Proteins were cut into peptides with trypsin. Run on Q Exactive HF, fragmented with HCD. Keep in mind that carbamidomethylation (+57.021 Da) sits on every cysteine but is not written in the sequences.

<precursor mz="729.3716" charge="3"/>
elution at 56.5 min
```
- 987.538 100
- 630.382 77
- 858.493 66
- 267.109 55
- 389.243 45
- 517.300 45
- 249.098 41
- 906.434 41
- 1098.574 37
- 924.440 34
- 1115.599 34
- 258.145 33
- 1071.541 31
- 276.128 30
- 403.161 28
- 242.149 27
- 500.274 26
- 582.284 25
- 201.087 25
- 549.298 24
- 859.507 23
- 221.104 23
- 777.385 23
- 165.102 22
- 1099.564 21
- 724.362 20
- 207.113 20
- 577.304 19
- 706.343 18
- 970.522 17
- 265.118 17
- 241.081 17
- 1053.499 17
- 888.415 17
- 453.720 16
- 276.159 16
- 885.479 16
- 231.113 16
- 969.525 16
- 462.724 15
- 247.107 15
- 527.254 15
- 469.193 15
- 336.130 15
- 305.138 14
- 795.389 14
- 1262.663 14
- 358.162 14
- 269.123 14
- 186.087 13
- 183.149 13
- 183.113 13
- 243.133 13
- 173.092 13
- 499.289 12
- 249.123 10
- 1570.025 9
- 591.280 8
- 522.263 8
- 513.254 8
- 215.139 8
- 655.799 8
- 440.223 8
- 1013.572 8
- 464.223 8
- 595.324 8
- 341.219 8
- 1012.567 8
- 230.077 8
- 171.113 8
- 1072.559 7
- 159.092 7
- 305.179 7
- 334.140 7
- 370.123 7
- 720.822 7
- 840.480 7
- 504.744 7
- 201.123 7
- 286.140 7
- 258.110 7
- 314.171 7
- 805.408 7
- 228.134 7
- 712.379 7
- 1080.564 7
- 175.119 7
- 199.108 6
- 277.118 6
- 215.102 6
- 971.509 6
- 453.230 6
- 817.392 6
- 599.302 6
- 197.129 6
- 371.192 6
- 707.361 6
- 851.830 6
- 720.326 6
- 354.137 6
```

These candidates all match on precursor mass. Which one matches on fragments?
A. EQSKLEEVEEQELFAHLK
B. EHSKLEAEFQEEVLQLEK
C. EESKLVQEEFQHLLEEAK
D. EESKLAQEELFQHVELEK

B. How many b and y ions match? 1 for A, 15 for B, 0 for C and 2 for D.

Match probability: 99%
Matched peaks:
internal EA-CO 173.092
internal EA 201.087
internal LE-CO 215.139
internal LQ 242.149
internal LE 243.133
b2-H2O+ 249.098
internal EF-CO 249.123
internal QE 258.110
y2-H2O+ 258.145
b2+ 267.109
y2+ 276.159
internal EF 277.118
internal LEA 314.171
b3-H2O+ 336.130
internal VLQ 341.219
b3+ 354.137
internal EEV 358.162
internal QLE 371.192
y3+ 389.243
b8-H2O++ 453.720
b8++ 462.724
b4-H2O+ 464.223
y4-H2O+ 499.289
y4-NH3+ 500.274
y4+ 517.300
b9-H2O++ 527.254
y9-H2O++ 549.298
b5-H2O+ 577.304
b10-H2O++ 591.280
b5+ 595.324
y5+ 630.382
b11-H2O++ 655.799
b6-H2O+ 706.343
b12-H2O++ 720.326
b12-NH3++ 720.822
b6+ 724.362
b7-H2O+ 777.385
b7+ 795.389
y7-H2O+ 840.480
y7+ 858.493
b8-H2O+ 906.434
b8+ 924.440
y8-H2O+ 969.525
y8-NH3+ 970.522
y8+ 987.538
b9-H2O+ 1053.499
y9-NH3+ 1098.574
y9+ 1115.599
y10+ 1262.663